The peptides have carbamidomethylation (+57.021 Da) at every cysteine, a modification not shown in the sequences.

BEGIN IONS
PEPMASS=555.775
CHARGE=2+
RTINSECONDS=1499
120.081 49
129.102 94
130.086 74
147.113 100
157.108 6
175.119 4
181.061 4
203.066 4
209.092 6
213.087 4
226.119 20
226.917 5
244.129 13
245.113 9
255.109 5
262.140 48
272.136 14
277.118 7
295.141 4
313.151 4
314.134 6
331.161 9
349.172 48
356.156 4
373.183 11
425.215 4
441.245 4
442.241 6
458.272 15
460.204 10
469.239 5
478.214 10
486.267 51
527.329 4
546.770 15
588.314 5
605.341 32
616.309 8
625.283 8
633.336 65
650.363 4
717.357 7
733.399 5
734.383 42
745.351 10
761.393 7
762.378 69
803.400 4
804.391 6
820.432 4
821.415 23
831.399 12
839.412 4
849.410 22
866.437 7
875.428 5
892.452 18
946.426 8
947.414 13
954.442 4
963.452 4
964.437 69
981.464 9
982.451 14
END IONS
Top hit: RDTLFQ[Deamidated]SDK
Confidence: 0.99
Not ruled out: n/a
Calculated monoisotopic mass: 1109.5353 Da | Stretches of unproven order: none
Fragment annotation: 120.08 (Imm-F), 129.10 (y1-H2O), 130.09 (y1-NH3), 147.11 (y1), 203.07 (internal SD), 244.13 (y2-H2O), 245.11 (y2-NH3), 255.11 (b2-NH3), 262.14 (y2), 272.14 (b2), 277.12 (internal FQ[Deamidated]), 331.16 (y3-H2O), 349.17 (y3), 356.16 (b3-NH3), 373.18 (b3), 458.27 (a4), 460.20 (y4-H2O), 469.24 (b4-NH3), 478.21 (y4), 486.27 (b4), 546.77 (precursor-H2O²⁺), 605.34 (a5), 616.31 (b5-NH3), 625.28 (y5), 633.34 (b5), 734.38 (a6), 745.35 (b6-NH3), 762.38 (b6), 821.42 (a7), 831.40 (b7-H2O), 839.41 (y7), 849.41 (b7), 946.43 (b8-H2O), 947.41 (b8-NH3), 954.44 (y8), 964.44 (b8)

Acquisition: Species: Doryteuthis pealeii. Multi-protease digestion; acetyl-lysine, ADP-ribosylation remnant (snake venom phosphodiesterase) and ubiquitin remnant enrichments with matching abundance runs; LC-MS/MS on an Orbitrap Exploris 480. The proteins had been digested by trypsin. Note that the data were acquired on Orbitrap Exploris 480 with HCD fragmentation.